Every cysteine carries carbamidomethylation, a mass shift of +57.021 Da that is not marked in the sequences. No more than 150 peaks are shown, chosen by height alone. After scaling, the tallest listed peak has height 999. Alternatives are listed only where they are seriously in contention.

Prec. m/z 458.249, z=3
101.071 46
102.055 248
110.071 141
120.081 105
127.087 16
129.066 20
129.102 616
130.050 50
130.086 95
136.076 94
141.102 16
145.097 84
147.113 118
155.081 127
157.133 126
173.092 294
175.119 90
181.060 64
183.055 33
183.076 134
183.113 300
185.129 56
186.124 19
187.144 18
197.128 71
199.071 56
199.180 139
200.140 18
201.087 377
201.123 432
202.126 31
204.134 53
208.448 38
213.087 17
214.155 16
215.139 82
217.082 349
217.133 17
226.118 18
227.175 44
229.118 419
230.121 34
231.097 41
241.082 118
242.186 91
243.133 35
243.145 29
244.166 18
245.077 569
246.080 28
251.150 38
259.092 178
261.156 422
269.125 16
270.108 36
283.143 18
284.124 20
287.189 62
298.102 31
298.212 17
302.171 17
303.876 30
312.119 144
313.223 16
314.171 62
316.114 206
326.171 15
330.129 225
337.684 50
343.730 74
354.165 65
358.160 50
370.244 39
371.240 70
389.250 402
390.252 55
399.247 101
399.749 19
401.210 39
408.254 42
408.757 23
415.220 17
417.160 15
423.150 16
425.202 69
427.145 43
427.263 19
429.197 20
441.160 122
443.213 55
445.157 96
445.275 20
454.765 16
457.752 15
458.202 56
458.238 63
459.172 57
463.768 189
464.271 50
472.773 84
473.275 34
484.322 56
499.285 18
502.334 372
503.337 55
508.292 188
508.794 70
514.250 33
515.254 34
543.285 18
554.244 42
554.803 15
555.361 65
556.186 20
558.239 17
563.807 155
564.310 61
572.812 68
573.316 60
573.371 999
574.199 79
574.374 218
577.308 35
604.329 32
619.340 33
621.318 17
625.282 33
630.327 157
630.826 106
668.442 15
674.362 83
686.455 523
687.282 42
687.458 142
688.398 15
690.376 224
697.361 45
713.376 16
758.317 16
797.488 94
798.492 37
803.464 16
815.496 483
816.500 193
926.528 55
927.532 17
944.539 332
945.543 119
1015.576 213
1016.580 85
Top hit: LDEAEQ[Deamidated]LALKGGK
Probability: 0.50
Close rivals: LDEAEQ[Deamidated]IALKGGK [0.50]
Leucine and isoleucine cannot be told apart here.
Precursor neutral mass: 1371.725 Da
Fragment matches, taking the likeliest candidate: immonium E = 102.055 | y1-H2O = 129.102 | y1-NH3 = 130.086 | y1 = 147.113 | int. LA-CO = 157.133 | int. EA-CO = 173.092 | int. EA-H2O = 183.076 | int. LA = 185.129 | y2-H2O = 186.124 | int. EA = 201.087 | a2 = 201.123 | a2 M+1 = 202.126 | y2 = 204.134 | int. Q[Deamidated]L-CO = 215.139 | int. DE-CO = 217.082 | b2 = 229.118 | b2 M+1 = 230.121 | int. EQ[Deamidated]-CO = 231.097 | int. EQ[Deamidated]-H2O = 241.082 | int. LK = 242.186 | int. Q[Deamidated]L = 243.133 | y3-H2O = 243.145 | int. DE = 245.077 | int. DE M+1 = 246.080 | int. EQ[Deamidated] = 259.092 | y3 = 261.156 | y6 2+ = 287.189 | int. DEA-H2O = 298.102 | int. LAL = 298.212 | int. EAE-H2O = 312.119 | int. ALK = 313.223 | int. Q[Deamidated]LA = 314.171 | int. DEA = 316.114 | int. EAE = 330.129 | y7 2+ = 343.730 | b3 = 358.160 | int. ALKG = 370.244 | y4-H2O = 371.240 | y4 = 389.250 | y4 M+1 = 390.252 | y8 2+ = 408.254 | y8 2+ M+1 = 408.757 | b4 = 429.197 | int. AEQ[Deamidated]L = 443.213 | int. DEAE = 445.157 | int. EAEQ[Deamidated] = 459.172 | y9-H2O 2+ = 463.768 | y9-H2O 2+ M+1 = 464.271 | y9 2+ = 472.773 | y9 2+ M+1 = 473.275 | y10-H2O 2+ = 499.285 | y5 = 502.334 | y5 M+1 = 503.337 | y10 2+ = 508.292 | y10 2+ M+1 = 508.794 | b5 = 558.239 | y11-H2O 2+ = 563.807 | y11-H2O 2+ M+1 = 564.310 | y11 2+ = 572.812 | y11 2+ M+1 = 573.316 | y6 = 573.371 | y6 M+1 = 574.374 | y12-H2O 2+ = 621.318 | y12 2+ = 630.327 | y12 2+ M+1 = 630.826 | y7 = 686.455 | b6 = 687.282 | y7 M+1 = 687.458 | y8 = 815.496 | y8 M+1 = 816.500 | y9-H2O = 926.528 | y9-H2O M+1 = 927.532 | y9 = 944.539 | y9 M+1 = 945.543 | y10 = 1015.576 | y10 M+1 = 1016.580

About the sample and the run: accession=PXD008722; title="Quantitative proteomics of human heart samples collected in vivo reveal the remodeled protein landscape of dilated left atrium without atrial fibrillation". Sample species: Homo sapiens. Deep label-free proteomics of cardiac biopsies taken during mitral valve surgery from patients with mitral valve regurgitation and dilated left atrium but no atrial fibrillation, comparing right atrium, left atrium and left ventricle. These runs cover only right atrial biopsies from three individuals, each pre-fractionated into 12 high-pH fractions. Recorded for this sample: material: right atrium biopsy; clinical group: mitral valve regurgitation; fraction: 1. Enzyme used for proteolysis: trypsin. These are HCD spectra acquired on Q Exactive.